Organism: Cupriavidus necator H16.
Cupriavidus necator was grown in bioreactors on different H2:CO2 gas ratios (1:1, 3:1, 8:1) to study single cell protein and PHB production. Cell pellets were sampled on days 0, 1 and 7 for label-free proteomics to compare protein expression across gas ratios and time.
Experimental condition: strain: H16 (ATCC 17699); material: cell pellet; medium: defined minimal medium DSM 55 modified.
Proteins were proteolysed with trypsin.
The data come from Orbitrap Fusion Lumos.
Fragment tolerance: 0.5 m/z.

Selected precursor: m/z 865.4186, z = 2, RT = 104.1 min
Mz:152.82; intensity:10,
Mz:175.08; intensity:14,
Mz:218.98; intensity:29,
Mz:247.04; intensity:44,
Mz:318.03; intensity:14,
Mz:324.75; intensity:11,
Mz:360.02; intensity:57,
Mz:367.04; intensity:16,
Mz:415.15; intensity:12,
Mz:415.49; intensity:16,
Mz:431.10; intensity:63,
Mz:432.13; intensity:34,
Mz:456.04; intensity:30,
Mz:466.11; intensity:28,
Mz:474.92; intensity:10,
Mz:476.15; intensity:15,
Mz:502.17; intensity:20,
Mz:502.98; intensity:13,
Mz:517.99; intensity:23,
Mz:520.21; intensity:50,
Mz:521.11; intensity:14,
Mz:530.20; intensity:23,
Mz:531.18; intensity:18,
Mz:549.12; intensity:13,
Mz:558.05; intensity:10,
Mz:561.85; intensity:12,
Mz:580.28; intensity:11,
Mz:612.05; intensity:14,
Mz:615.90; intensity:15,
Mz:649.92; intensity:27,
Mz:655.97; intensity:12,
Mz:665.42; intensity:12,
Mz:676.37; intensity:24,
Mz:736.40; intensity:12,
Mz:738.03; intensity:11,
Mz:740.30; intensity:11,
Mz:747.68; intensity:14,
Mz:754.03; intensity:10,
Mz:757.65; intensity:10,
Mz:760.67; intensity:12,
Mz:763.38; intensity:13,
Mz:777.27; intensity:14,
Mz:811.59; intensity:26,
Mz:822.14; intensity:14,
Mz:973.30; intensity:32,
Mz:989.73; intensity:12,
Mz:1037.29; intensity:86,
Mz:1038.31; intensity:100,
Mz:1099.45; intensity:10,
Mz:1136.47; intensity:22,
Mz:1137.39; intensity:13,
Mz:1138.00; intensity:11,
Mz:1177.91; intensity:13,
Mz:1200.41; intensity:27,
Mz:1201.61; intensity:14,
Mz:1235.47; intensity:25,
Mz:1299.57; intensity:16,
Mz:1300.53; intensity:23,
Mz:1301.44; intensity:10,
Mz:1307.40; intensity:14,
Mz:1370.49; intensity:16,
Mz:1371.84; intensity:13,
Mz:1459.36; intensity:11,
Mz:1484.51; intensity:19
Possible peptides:
* M(ox)VIAVYPGTFDPM(ox)TR, probability 99%
PTMs: oxidation on M1 and oxidation on M13 | Formula: C77H120N18O23S2 | Explained intensity: 35% | Cleavages seen: 8 of 14 | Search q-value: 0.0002 | Taxon: Cupriavidus necator | Observed mass: 1728.823 Da | Residues the ladder does not order: M1-V2, P7-D11, M13-T14
Assigned peaks:
mz,ion
175.08,y1
218.98,a2
247.04,b2
360.02,b3
431.10,b4
502.17,a5 or y4-H2O
520.21,y4
521.11,y4 M+1
530.20,b5
1037.29,y9
1200.41,y10
1299.57,y11
1307.40,b12
1370.49,y12